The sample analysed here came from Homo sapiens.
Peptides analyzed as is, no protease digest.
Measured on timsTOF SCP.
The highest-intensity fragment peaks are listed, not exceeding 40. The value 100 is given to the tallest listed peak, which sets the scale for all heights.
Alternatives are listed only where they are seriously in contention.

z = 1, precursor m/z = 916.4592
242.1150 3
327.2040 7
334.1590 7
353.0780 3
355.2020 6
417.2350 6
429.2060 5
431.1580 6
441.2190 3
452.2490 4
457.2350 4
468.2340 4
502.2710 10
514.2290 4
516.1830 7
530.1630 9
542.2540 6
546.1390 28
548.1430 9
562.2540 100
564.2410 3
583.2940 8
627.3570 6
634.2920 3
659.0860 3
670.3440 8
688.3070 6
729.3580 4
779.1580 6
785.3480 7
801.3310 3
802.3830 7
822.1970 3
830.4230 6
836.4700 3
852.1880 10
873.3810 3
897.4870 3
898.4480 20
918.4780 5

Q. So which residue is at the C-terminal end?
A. It is leucine or isoleucine (L/I).

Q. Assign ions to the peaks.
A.
y3	334.1590
y5	562.2540
b3	242.1150
b4	355.2020
b5	452.2490
b6	583.2940
b7	670.3440
b8	785.3480
a4	327.2040
precursor-H2O	898.4480
internal PMSD	431.1580

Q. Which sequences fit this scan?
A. SPGLPMSDL, 98%

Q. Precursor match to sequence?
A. By calculation the m/z is 916.4444, which means an error of +16.1 ppm.

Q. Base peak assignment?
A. The peak at m/z 562.2540 is assigned to y5, which represents the last 5 residues (PMSDL), charge 1+.

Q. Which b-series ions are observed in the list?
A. b3, b4, b5, b6, b7 and b8.

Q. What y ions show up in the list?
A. y3 and y5.